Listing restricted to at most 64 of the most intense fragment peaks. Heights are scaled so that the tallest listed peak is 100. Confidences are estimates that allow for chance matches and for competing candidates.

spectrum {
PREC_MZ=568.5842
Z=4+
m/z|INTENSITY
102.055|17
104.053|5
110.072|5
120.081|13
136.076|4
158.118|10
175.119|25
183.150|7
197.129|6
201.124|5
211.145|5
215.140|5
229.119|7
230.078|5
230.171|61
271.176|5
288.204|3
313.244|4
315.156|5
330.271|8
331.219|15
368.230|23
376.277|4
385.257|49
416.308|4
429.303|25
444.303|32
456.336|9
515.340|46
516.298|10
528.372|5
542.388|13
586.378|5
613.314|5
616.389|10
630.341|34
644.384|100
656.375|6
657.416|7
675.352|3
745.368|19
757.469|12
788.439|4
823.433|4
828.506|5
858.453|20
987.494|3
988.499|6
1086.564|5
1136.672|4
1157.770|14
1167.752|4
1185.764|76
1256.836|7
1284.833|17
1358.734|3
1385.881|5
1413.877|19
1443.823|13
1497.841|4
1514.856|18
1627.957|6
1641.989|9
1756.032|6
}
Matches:
1. (+229.16)-TLAEIAK(+229.16)VELDNMPLR, probability 99%
Calculated monoisotopic mass: 2270.3074 Da
Neutral mass: 2270.308 Da
Stretches of unproven order: none
Assigned peaks: 102.055 (immonium E), 104.053 (immonium M), 175.119 (y1), 183.150 (int. PL-CO), 201.124 (int. VE-CO), 211.145 (int. PL), 229.119 (int. VE), 230.078 (int. DN), 230.171 (whole tag), 271.176 (y2-NH3), 288.204 (y2), 331.219 (b1), 368.230 (y3-NH3), 385.257 (y3), 416.308 (a2), 429.303 (int. AK(+229.16)), 444.303 (b2), 515.340 (b3), 516.298 (y4), 528.372 (int. AK(+229.16)V), 542.388 (int. IAK(+229.16)), 586.378 (int. K(+229.16)VE), 613.314 (y5-NH3), 616.389 (a4), 630.341 (y5), 644.384 (b4), 657.416 (int. AK(+229.16)VE), 745.368 (y6), 757.469 (b5), 828.506 (b6), 858.453 (y7), 987.494 (y8), 1086.564 (y9), 1157.770 (a7), 1167.752 (b7-H2O), 1185.764 (b7), 1256.836 (a8), 1284.833 (b8), 1385.881 (a9), 1413.877 (b9), 1443.823 (y10), 1497.841 (y11-NH3), 1514.856 (y11), 1627.957 (y12), 1641.989 (b11), 1756.032 (b12)

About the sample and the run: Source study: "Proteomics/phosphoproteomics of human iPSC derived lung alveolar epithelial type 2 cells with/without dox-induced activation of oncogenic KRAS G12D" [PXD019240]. Origin (species): Homo sapiens. Experimental condition: strain: iPSC line with NKX2-1 GFP and SFTPC tdTomato reporters; material: iPSC-derived alveolar epithelial type 2 cells; genotype: doxycycline-inducible KRAS G12D in AAVS1; extract: whole proteome; tmt mix: doxycycline vs vehicle. For digestion, trypsin was used. Acquired on Q Exactive HF-X. Where isotope peaks gave a fragment's charge, it was converted to its singly charged m/z.